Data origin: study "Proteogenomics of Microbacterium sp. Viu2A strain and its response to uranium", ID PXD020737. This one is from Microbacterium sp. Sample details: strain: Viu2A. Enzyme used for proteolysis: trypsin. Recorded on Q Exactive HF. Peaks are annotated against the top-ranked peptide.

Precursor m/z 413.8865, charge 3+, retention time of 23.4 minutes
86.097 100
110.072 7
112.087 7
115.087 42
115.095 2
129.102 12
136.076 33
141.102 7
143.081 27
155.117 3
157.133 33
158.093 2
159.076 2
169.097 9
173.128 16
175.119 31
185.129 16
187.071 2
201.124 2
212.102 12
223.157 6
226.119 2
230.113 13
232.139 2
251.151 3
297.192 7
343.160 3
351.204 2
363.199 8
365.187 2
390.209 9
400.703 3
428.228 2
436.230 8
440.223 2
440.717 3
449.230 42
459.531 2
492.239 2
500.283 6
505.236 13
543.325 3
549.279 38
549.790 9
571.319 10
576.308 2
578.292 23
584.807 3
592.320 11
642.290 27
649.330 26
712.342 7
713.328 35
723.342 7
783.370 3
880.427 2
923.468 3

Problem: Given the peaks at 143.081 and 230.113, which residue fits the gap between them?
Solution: Taking the difference yields 87.032, in agreement with serine (S), residue mass 87.032.

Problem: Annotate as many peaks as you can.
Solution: y1 +R at 175.119, y6^2 at 365.187, y7^2 +A at 400.703, y8^2 +P at 449.230, y11^2 +ASL at 584.807, y11^3 at 390.209, b2 +AA at 143.081, b3 +S at 230.113, y1-NH3 at 158.093, y6-NH3 at 712.342, y7-NH3 at 783.370, y8-NH3 at 880.427, y8-H2O^2 at 440.223, y8-NH3^2 at 440.717, b3-H2O at 212.102, a2 at 115.087, PA-CO internal at 141.102, AS internal at 159.076, PA internal at 169.097, SL-CO internal at 173.128, SL internal at 201.124, PAG internal at 226.119, imm. L/I at 86.097, imm. R-NH3 at 112.087

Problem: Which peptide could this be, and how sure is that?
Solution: AASLPAGPERDR, probability 99%
Likely also present: HIAGGVGVGESTR (3+), giving b2 at 251.151, y3 at 363.199, b5 at 436.230, y4 at 492.239, b7 at 592.320